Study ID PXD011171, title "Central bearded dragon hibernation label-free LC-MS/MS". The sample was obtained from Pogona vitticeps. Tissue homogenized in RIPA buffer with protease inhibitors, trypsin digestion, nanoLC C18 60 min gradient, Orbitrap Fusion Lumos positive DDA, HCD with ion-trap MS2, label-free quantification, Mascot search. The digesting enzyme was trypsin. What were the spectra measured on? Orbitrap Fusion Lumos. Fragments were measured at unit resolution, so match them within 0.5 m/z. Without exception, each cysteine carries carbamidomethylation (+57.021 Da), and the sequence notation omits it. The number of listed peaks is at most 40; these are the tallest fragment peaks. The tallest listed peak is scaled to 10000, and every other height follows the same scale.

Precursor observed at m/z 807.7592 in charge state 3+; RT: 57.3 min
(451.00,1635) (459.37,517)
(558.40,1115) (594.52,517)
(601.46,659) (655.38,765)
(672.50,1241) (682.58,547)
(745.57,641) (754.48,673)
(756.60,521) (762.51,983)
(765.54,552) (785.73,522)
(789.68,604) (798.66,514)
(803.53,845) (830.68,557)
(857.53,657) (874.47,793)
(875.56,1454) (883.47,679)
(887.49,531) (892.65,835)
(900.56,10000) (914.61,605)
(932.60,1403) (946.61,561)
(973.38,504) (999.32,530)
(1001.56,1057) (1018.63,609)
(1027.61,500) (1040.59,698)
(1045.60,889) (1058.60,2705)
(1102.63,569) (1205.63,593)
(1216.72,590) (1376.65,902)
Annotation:
| m/z | ion |
|---|---|
| 451.00 | y(8)++ |
| 459.37 | b(5) |
| 558.40 | b(6) |
| 601.46 | y(5) |
| 655.38 | y(6)-NH3 |
| 672.50 | y(6) |
| 682.58 | b(14)++ |
| 762.51 | b(8) |
| 803.53 | y(7) |
| 830.68 | y(16)++ |
| 857.53 | b(9)-H2O |
| 875.56 | b(9) |
| 883.47 | y(8)-NH3 |
| 900.56 | y(8) |
| 914.61 | b(10)-H2O |
| 932.60 | b(10) |
| 1001.56 | y(9) |
| 1027.61 | b(11)-H2O |
| 1040.59 | y(10)-H2O |
| 1045.60 | b(11) |
| 1058.60 | y(10) |
| 1102.63 | b(12) |
| 1205.63 | y(11) |
| 1216.72 | b(13) |
| 1376.65 | y(13) |
First choice: ASKTAVGFIGLGNM[+15.9949]GTPMAQNLVK
Probability: 99%
PTMs: oxidation on M14
Chemical formula: C105H177N29O32S2
Theoretical neutral mass: 2420.2556 Da
Matched intensity: 78%
Bond coverage: 14 of 23
From protein: 3-hydroxyisobutyrate dehydrogenase (HIBADH, A0A6J0SIQ6)
Protein positions: 34-57
Taxon: Pogona vitticeps
Measured neutral mass: 2420.256 Da
Termini: one end was not made by the enzyme
Stretches of unproven order: A1-A5, G7-F8, Q20-K24